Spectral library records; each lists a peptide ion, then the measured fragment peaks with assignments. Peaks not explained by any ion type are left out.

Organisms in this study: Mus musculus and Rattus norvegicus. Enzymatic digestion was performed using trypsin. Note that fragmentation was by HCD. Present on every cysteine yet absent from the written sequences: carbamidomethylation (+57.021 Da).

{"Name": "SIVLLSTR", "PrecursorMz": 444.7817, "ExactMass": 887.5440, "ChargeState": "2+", "mz_array": [173.129,688.437,589.369,201.124,476.285,175.120,363.200,185.166,300.193,213.160,158.093,259.141,183.113,346.173,459.259,276.169], "intensity_array": [999,685,478,450,400,216,162,132,117,88,38,33,31,29,24,24], "assignment": ["a2","y6","y5","b2","y4","y1","y3","internal-IV-CO","b3","internal-IV","y1-NH3","y2-NH3","b2-H2O","y3-NH3","y4-NH3","y2"]}
Est. probability: 0.99

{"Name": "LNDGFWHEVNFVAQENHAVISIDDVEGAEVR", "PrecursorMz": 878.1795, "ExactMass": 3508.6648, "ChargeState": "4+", "mz_array": [660.334,531.291,1105.025,989.456,201.124,175.120,120.082,274.189,1055.495,1196.076,759.402,874.430,173.129,1104.520,1054.988,765.371,110.072,642.321,474.270,1195.576,1189.573,229.120,1102.542,228.136,870.399,1067.520,680.313,1098.508,403.231,344.146,159.092], "intensity_array": [999,862,393,379,356,320,314,307,253,236,220,213,181,178,167,142,141,120,113,109,105,104,100,97,94,90,89,87,86,75,75], "assignment": ["y6","y5","b19++ iso1","y9","internal-IS","y1","immonium F","y2","b18++ iso1","b21-NH3++","y7","y8","internal-IS-CO","b19++","b18++","b13++","immonium H","y6-H2O","y4","b21-H2O++","y11","internal-EV","y10","b2","b7","y20-NH3++","b11++","b9","y3","internal-IDD","immonium W"]}
Est. probability: 0.99

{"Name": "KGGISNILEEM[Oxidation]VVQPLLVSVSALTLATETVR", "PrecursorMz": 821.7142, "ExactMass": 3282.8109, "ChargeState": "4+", "mz_array": [676.363,890.495,789.449,605.327,594.799,670.386,324.230,1161.643,1003.583,175.120,1041.562,783.472,211.145,912.509,644.333,504.277,375.240,183.150], "intensity_array": [999,792,534,448,327,293,279,268,255,246,242,229,228,209,172,160,152,143], "assignment": ["y6","y8","y7","y5","b11++","b7","internal-PLL","y11","y9","y1","b10","b8","internal-PL","b9","b12++","y4","y3","internal-PL-CO"]}
Est. probability: 0.99